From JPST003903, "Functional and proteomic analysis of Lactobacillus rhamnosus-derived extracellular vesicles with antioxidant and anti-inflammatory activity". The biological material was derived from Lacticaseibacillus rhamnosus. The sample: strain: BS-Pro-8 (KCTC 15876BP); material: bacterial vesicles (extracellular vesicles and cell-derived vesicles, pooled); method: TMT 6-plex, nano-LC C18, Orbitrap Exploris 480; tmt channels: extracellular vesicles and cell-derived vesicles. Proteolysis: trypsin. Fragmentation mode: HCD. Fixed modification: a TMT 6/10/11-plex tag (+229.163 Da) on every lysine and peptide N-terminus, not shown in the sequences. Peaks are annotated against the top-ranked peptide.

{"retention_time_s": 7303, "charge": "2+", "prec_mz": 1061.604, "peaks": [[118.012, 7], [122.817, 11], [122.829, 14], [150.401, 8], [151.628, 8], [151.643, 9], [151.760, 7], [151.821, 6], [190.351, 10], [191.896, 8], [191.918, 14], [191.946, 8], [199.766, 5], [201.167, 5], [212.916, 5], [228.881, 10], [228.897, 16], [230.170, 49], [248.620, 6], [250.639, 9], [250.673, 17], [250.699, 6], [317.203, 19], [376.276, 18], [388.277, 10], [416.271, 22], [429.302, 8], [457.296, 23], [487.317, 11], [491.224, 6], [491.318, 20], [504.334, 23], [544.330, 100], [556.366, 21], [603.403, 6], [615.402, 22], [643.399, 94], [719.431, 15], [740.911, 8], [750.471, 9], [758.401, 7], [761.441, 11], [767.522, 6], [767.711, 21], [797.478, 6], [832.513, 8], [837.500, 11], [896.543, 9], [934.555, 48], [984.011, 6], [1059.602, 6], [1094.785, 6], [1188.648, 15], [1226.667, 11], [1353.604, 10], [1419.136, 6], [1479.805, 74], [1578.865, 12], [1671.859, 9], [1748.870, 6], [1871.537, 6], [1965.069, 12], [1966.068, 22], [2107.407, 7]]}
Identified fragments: y_1 376.276 | y_2 504.334 | y_3 603.403 | y_4 750.471 | y_5 837.500 | y_6 934.555 | y_8 1226.667 | y_11 1479.805 | y_12 1578.865 | b_1 317.203 | b_2 416.271 | b_3 544.330 | b_4 643.399 | b_6 797.478 | b_7 896.543 | b_8 1059.602 | b_9 1188.648 | a_2 388.277 | a_4 615.402 | whole tag 230.170
Best match: SVQVPGVYEPSFVQK - 0.99
Elemental formula: C93[13C]8H158N20[15N]2O27
Share of listed intensity explained: 56%
Bonds covered: 13 of 14
Precursor neutral mass: 2121.193 Da